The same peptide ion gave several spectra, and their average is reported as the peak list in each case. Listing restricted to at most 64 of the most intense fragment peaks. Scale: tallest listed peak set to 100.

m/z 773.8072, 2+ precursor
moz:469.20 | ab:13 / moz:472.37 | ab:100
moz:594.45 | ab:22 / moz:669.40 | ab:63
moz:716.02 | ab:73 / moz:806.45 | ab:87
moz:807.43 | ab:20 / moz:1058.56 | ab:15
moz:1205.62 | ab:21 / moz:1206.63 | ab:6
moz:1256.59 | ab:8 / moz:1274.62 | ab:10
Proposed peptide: S[Phospho]SSFDHHEHLDR
Confidence in the match: uncertain, 40%
Other candidates: SS[Phospho]SFDHHEHLDR (outside chance, 30%); SSS[Phospho]FDHHEHLDR (outside chance, 25%)
Same sequence; the site is what is uncertain.
What each peak is (first sequence): y7^2+ = 472.37, y9-H2O^2+ = 594.45, y5 = 669.40, y6 = 806.45, y6 13C = 807.43, y8 = 1058.56, y9 = 1205.62, y9 13C = 1206.63, b11-H3PO4 or y10-H2O = 1274.62

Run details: Source species: Zea mays. Method used for fragmentation: HCD. Fragment masses are of low resolution, good to about 0.5 m/z.